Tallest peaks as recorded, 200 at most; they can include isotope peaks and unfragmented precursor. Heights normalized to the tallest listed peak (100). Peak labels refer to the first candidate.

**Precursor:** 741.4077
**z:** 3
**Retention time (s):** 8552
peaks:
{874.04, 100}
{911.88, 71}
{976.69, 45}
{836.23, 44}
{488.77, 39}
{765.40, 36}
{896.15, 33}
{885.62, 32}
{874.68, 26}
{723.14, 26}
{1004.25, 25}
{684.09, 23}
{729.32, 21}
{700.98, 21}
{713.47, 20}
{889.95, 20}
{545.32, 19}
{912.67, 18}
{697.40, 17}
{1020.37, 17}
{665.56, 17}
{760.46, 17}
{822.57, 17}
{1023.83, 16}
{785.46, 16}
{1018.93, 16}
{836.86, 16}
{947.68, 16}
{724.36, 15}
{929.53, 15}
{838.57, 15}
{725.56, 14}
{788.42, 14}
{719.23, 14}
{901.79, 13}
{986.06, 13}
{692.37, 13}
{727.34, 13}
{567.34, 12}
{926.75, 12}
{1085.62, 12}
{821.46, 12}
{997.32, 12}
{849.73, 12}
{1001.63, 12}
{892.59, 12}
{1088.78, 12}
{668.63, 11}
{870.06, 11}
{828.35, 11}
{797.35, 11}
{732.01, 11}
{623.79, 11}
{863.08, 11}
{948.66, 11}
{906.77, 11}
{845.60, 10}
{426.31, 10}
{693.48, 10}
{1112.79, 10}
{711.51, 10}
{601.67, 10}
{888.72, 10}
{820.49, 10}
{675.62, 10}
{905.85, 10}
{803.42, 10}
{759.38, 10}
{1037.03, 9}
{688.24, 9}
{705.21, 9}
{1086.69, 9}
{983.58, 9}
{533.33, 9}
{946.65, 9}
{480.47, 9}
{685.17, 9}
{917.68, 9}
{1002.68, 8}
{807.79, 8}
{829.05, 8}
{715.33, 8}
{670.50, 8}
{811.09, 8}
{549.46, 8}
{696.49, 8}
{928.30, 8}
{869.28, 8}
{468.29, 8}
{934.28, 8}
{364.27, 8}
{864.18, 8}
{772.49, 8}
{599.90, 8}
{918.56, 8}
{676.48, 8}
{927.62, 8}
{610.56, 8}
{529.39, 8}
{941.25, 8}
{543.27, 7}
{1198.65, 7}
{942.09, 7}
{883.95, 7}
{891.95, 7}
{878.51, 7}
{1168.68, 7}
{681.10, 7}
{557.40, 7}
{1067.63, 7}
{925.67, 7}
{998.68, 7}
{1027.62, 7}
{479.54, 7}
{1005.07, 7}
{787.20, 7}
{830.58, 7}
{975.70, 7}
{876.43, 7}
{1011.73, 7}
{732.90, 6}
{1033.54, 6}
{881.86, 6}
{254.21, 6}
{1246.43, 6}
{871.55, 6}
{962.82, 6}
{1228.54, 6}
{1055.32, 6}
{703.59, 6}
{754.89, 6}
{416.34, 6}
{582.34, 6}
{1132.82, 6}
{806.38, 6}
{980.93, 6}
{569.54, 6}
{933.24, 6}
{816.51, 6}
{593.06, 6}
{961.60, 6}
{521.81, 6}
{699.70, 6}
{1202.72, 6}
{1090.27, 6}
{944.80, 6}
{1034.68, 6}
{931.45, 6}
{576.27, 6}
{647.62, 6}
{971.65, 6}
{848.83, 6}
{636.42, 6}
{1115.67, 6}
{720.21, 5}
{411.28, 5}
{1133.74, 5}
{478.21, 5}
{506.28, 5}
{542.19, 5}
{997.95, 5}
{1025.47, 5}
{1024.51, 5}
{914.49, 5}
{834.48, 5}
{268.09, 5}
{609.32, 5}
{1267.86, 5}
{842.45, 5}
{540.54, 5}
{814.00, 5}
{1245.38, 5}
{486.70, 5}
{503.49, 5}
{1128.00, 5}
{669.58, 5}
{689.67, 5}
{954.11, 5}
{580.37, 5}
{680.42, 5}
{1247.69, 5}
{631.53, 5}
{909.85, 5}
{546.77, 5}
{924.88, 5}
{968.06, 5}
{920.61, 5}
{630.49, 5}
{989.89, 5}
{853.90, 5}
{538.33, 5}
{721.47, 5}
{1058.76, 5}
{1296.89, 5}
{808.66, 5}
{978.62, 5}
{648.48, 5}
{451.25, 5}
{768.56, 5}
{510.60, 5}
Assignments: 680.42 [y6], 976.69 [y9 +PAQ], 488.77 [y9++], 545.32 [y10++ +I], 1202.72 [y11 +L], 765.40 [y14++ +DVL], 896.15 [y16++ +FD], 1020.37 [b9], 567.34 [b10++ +L], 623.79 [b11++ +I], 929.53 [b17++], 986.06 [b18++ +L]
Candidates, best first:
#1 ESLTFDDVLLIPAQSDILPK(+8.01)	40%

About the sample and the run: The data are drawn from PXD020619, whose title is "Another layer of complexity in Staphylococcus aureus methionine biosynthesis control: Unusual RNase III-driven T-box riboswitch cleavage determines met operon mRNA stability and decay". In terms of species, the sample is from Staphylococcus aureus subsp. aureus str. Newman. Peptides were produced with trypsin as the protease. MS/MS fragmentation: CID. Fragments were measured at unit resolution, so match them within 0.5 m/z.